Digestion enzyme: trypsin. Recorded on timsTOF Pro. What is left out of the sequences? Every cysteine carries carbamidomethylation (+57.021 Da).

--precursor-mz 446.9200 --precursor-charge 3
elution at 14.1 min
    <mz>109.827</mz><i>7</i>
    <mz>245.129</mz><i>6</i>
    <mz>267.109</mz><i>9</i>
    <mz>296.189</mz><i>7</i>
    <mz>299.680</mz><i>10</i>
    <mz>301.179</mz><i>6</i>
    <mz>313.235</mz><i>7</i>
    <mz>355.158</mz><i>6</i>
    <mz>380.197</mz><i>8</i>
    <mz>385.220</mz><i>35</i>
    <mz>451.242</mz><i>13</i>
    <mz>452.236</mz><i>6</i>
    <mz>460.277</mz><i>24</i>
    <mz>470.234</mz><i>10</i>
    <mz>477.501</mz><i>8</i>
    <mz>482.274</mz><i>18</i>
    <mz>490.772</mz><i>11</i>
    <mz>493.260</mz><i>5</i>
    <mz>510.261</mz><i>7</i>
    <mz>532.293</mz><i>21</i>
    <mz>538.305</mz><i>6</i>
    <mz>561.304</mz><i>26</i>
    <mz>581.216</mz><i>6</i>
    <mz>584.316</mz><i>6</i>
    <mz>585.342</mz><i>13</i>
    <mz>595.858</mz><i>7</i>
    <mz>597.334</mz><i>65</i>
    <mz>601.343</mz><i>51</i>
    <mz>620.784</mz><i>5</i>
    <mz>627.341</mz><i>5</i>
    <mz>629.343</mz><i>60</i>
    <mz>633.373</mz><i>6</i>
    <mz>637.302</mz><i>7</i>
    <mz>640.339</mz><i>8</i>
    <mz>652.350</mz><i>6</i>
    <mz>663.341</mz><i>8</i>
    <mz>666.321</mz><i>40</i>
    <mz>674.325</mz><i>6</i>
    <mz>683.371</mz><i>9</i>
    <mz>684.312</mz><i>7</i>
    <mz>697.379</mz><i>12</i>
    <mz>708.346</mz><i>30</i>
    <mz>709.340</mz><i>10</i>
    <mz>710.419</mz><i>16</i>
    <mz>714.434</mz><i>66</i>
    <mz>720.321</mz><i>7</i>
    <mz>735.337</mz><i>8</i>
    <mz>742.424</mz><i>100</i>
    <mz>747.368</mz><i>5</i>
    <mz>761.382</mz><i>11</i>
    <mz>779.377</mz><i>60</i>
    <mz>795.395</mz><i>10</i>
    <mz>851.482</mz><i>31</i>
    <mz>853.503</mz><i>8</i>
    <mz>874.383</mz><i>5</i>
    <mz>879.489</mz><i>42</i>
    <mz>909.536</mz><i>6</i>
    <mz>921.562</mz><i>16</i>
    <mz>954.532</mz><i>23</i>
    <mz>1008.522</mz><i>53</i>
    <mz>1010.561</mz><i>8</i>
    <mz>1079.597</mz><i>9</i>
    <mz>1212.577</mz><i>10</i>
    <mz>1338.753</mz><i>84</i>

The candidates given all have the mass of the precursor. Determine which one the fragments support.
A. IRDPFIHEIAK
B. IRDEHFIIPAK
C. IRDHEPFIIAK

Chosen: A (IRDPFIHEIAK). Matched b and y ions: 11 for A, 3 for B and 4 for C.

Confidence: 99%
Identified fragments:
m/z 742.424: b6
m/z 1338.753: precursor
m/z 714.434: a6
m/z 597.334: y5
m/z 629.343: b5
m/z 1008.522: b8
m/z 601.343: a5
m/z 879.489: b7
m/z 385.220: b3
m/z 851.482: a7
m/z 561.304: b9²⁺
m/z 460.277: y4
m/z 954.532: y8
m/z 482.274: b4
m/z 710.419: y6